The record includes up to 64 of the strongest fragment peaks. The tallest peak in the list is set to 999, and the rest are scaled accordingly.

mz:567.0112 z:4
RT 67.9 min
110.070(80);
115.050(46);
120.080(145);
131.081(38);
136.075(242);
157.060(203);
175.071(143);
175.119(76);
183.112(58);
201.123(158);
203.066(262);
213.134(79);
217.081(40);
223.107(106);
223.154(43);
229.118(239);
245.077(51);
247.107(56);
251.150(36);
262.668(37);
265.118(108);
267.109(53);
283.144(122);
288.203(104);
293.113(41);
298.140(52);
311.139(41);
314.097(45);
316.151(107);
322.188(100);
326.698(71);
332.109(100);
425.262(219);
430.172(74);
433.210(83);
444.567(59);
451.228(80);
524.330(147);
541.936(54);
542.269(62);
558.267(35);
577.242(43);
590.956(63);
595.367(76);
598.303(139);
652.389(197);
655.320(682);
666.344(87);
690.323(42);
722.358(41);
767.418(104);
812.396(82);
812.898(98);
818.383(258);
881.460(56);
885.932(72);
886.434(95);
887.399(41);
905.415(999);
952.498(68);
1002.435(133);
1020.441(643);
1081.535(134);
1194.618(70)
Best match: SDEYFYEHIEANDGAVHLR
Estimated probability: 99%
Theoretical neutral mass: 2264.0134 Da; Matched intensity: 40%; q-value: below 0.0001; Organism: Toxoplasma gondii; Precursor neutral mass: 2264.016 Da
Ion assignments: 110.07 = immonium H; 120.08 = immonium F; 136.08 = immonium Y; 175.07 = a2; 175.12 = y1; 203.07 = b2; 213.13 = y3^2+; 262.67 = y4^2+; 288.20 = y2; 314.10 = b3-H2O; 326.70 = y6^2+; 332.11 = b3; 425.26 = y3; 430.17 = internal-YEH; 444.57 = y12^3+; 524.33 = y4; 541.94 = y14^3+; 542.27 = y14^3+ isotope; 577.24 = internal-FYEH; 590.96 = y15^3+; 595.37 = y5; 652.39 = y6; 666.34 = y12^2+; 722.36 = y13-NH3^2+; 767.42 = y7; 812.40 = y14^2+; 812.90 = y14^2+ isotope; 881.46 = y8; 885.93 = y15^2+; 886.43 = y15^2+ isotope; 952.50 = y9; 1081.54 = y10; 1194.62 = y11
Probable co-eluting peptide: IDSYGFEFR, 2+, precursor 567.27. Ions: 229.12 = b2; 316.15 = b3; 322.19 = y2; 451.23 = y3; 655.32 = y5; 818.38 = y6; 905.42 = y7; 1020.44 = y8

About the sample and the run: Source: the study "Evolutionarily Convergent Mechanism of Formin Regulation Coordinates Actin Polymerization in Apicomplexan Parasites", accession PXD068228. The sample originates from Toxoplasma gondii ME49. Experimental condition: strain: ME49; extract: in-gel tryptic digest. Protease used: trypsin. Instrument for these spectra: Orbitrap Eclipse.